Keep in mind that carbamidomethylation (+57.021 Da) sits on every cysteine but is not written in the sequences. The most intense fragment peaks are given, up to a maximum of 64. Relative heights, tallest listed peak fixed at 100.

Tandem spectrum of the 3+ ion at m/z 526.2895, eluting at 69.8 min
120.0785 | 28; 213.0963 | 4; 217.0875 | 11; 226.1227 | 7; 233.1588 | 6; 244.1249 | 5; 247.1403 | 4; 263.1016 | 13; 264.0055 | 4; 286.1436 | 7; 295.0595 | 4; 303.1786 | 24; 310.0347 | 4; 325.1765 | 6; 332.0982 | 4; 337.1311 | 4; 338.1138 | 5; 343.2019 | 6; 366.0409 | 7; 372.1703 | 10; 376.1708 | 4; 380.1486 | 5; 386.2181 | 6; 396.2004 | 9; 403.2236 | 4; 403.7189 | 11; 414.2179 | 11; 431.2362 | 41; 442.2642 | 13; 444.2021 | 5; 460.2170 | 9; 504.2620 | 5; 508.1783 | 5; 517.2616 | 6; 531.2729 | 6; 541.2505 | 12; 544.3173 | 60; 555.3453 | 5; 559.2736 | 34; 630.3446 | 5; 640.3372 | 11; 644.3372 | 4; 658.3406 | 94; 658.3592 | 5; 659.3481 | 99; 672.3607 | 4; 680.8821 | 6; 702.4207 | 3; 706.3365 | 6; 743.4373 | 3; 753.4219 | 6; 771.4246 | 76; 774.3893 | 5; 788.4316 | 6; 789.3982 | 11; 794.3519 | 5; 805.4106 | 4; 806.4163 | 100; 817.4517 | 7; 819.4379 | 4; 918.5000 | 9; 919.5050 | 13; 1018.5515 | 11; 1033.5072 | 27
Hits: {"SEDKVVIFDLQQR": "99%"}
Modifications: none; Elemental formula: C69H113N19O23; Theoretical neutral mass: 1575.8257 Da; Cleavages seen: 8 of 12; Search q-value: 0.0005; Observed mass: 1575.847 Da; Stretches of unproven order: S1-E2, D3-V5, Q12-R13
Identified fragments: imm. F at 120.0785; int. FD at 263.1016; y2 at 303.1786; b7^2+ at 386.2181; y6^2+ at 403.7189; y3 at 431.2362; int. DKVV at 442.2642; b9^2+ at 517.2616; y4 at 544.3173; b5 at 559.2736; a6 at 630.3446; b6-18 at 640.3372; b6 at 658.3406; y5 at 659.3481; y11-17^2+ at 672.3607; y11^2+ at 680.8821; b7-18 at 753.4219; b7 at 771.4246; y6-17 at 789.3982; y6 at 806.4163; b8 at 918.5000; y7 at 919.5050; y8 at 1018.5515; b9 at 1033.5072

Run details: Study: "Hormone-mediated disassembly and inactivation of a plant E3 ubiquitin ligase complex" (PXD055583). The sample was taken from Arabidopsis thaliana. The study asks how the hormone abscisic acid (ABA) stabilizes its receptor PYL8 by affecting the assembly of CRL4-CDDD E3 ubiquitin ligase complexes and their association with the COP9 signalosome (CSN) in Arabidopsis. Proteomic analysis was used to identify proteins associated with these complexes. Digestion of the proteins employed trypsin. Mass spectrometer: TripleTOF 5600.